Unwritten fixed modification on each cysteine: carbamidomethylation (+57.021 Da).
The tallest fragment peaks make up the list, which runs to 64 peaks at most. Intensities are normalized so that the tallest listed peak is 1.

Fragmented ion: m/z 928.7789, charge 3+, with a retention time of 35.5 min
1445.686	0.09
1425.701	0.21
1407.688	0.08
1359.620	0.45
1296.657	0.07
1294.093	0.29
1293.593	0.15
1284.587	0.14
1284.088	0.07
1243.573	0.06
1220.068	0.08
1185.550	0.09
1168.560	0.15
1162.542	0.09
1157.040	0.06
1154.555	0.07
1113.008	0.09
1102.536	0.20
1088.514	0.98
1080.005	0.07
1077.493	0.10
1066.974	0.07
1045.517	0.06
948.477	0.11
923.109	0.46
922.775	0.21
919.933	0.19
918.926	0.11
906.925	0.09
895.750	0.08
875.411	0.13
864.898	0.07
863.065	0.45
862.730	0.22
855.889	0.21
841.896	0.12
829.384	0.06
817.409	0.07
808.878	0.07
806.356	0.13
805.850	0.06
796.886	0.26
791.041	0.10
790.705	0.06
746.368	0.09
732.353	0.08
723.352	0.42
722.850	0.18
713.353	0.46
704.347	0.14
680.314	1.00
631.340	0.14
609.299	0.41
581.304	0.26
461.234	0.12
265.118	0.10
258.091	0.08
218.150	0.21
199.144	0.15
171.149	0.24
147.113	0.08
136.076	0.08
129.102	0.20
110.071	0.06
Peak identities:
| m/z | ion |
|---|---|
| 147.113 | y1+ |
| 218.150 | y2+ |
| 461.234 | y4+ |
| 631.340 | y6+ |
| 746.368 | y7+ |
| 875.411 | y8+ |
| 1045.517 | y10+ |
| 1102.536 | y11+ |
| 1359.620 | y13+ |
| 680.314 | y13++ |
| 808.878 | y15++ |
| 918.926 | y17++ |
| 1088.514 | y20++ |
| 1157.040 | y21++ |
| 1185.550 | y22++ |
| 1293.593 | y24++ |
| 862.730 | y24+++ |
| 895.750 | y25+++ |
| 199.144 | b2+ |
| 609.299 | b6+ |
| 948.477 | b9+ |
| 1168.560 | b11+ |
| 1296.657 | b12+ |
| 1425.701 | b13+ |
| 713.353 | b13++ |
| 841.896 | b15++ |
| 1077.493 | b20++ |
| 1113.008 | b21++ |
| 1162.542 | b22++ |
| 1284.088 | b24++ |
| 129.102 | y1-H2O+ |
| 1080.005 | y20-NH3++ |
| 1284.587 | y24-H2O++ |
| 1407.688 | b13-H2O+ |
| 704.347 | b13-H2O++ |
| 171.149 | a2+ |
| 581.304 | a6+ |
| 922.775 | p-H2O+++ |
| 258.091 | internal PC |
| 110.071 | immonium H |
| 136.076 | immonium Y |
| 863.065 | y24+++ isotope |
| 923.109 | p-H2O+++ isotope |
| 1294.093 | y24++ isotope |
Call: VVTDGHPLEGYKEPCGGLEDAVNEAK
Confidence: confident
Modified residues: only the fixed ones
Calculated mass: 2783.3072 Da
Precursor mass error: +2.7 ppm
Intensity explained: 79%
Bonds covered: 18 of 25
Protein: Collagen alpha-1(VI) chain (COL6A1, P12109)
Species: Homo sapiens
Order not shown by the fragments: T3-D4, P7-E9, G10-Y11, P14-C15, G17-L18, N23-E24

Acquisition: The sample material stems from Homo sapiens. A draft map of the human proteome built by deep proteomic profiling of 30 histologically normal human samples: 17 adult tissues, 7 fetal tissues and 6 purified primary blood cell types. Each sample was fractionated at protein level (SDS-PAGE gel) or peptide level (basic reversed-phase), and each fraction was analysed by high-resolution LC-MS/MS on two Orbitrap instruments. Experimental condition: clinical group: histologically normal; time: adult; material: lung; extract: basic reversed-phase peptide fractionation; method: basic reversed-phase fractionation, LTQ Orbitrap Velos; fraction: 13. These are HCD spectra.